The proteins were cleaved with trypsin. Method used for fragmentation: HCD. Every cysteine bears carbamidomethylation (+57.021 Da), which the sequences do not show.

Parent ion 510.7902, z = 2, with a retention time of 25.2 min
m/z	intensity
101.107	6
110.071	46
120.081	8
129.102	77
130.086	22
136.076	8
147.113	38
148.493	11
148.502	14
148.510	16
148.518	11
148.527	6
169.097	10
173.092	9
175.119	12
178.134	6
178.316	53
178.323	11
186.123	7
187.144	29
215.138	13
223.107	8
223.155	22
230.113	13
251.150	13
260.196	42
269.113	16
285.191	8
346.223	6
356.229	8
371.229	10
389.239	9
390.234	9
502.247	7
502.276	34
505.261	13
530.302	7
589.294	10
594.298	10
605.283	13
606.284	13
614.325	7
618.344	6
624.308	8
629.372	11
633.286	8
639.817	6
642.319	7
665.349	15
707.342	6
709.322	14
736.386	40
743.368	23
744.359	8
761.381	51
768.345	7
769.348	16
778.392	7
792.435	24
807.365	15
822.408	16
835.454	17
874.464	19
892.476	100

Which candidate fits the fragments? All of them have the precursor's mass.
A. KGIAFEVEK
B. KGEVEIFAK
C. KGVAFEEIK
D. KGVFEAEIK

KGVAFEEIK, candidate C.

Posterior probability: 0.99
Fragment annotation: 101.11: a1, 120.08: Imm-F, 129.10: y1-H2O, 130.09: y1-NH3, 147.11: y1, 169.10: b2-NH3, 186.12: b2, 260.20: y2, 285.19: b3, 356.23: b4, 371.23: y3-H2O, 389.24: y3, 502.28: prec-NH3++, 614.33: b6-H2O, 665.35: y5, 736.39: y6, 743.37: b7-H2O, 744.36: b7-NH3, 761.38: b7, 835.45: y7, 874.46: b8, 892.48: y8
Further peaks fit a co-eluting peptide: ELRDGATGNIDAATK/3 at m/z 511.26, with 390.23: y4, 505.26: y5, 618.34: y6, 642.32: b6